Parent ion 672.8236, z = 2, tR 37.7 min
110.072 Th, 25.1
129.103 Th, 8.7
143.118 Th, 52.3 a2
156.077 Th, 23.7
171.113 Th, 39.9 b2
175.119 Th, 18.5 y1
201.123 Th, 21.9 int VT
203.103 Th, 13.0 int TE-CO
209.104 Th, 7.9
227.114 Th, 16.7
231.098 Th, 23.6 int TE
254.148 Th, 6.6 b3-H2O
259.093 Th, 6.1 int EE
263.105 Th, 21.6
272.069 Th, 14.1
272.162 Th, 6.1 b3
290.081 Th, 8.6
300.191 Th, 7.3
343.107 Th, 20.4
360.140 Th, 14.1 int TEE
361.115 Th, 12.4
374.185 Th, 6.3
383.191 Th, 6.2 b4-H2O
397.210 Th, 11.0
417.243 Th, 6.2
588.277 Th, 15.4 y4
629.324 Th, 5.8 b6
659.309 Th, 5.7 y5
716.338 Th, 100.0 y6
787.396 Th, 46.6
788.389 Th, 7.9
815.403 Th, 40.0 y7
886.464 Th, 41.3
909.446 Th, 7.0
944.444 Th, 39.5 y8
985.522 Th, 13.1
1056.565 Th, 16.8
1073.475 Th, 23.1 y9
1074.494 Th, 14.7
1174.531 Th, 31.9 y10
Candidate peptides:
1. AVTEEVGASYYR, near certain, 99%
PTMs: none; Calculated monoisotopic mass: 1343.6357 Da; Precursor error: -2.3 ppm; Explained intensity: 58%; Source protein: Coproporphyrin III ferrochelatase (hemH, A0A9Q3LF48); Position in protein: 276-287; Taxon: Bacillus amyloliquefaciens; Neutral mass: 1343.633 Da; Order not shown by the fragments: A1-V2, S9-Y11

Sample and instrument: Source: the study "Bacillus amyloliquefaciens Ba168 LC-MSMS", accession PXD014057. Material from Bacillus amyloliquefaciens was analysed. Recorded for this sample: strain: Ba168 (CGMCC 6462); material: culture supernatant proteins; medium: inorganic nitrogen medium (glucose, ammonium sulfate); time: 72 h; extract: ammonium sulfate precipitate, tryptic digest. Proteins were digested with trypsin. MS instrument: Q Exactive.